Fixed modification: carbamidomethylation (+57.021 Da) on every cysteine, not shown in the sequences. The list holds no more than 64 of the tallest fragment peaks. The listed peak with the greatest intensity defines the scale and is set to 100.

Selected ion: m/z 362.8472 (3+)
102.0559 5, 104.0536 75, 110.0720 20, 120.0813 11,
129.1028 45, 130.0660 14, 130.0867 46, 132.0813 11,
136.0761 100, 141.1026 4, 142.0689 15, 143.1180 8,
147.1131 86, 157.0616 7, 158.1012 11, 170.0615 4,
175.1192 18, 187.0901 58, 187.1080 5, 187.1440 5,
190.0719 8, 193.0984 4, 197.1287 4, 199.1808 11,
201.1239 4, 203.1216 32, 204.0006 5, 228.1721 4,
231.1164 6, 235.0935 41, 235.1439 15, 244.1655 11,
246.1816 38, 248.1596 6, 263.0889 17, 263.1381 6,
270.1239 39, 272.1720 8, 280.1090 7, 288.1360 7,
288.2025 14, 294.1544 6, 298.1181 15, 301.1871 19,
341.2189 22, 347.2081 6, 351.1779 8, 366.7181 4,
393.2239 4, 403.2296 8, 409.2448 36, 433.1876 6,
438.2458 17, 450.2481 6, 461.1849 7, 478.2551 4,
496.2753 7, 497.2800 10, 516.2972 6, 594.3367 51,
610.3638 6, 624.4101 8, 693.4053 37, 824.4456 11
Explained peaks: 147.1131 = y1 +K, 244.1655 = y2 +P, 301.1871 = y3 +G, 438.2458 = y4 +H, 594.3367 = y6 +GV, 693.4053 = y7 +V, 347.2081 = y7^2+, 824.4456 = y8 +M, 263.0889 = b2 +MM, 129.1028 = y1-H2O, 130.0867 = y1-NH3, 235.0935 = a2, 288.1360 = int MVG, 294.1544 = int GVH, 351.1779 = int GVHG, 393.2239 = int VGVH, 104.0536 = imm. M, 110.0720 = imm. H
Assignment: MMMVGVHGPK (0.99)
Molecular formula: C46H79N13O11S3
Theoretical neutral mass: 1085.5184 Da
Error: +1.2 ppm
Matched intensity: 45%
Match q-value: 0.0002
Protein match: Filamin-C (FLNC, Q14315)
Protein positions: 2667-2676
Termini: one end was not made by the enzyme

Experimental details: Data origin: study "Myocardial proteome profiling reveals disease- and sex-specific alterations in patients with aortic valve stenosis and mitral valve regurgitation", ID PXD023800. The sample derives from Homo sapiens. The sample: run type: pooled QC; method: Q Exactive HF-X, label-free data-dependent acquisition, unfractionated. The sample was digested using trypsin. Ion dissociation was performed by HCD.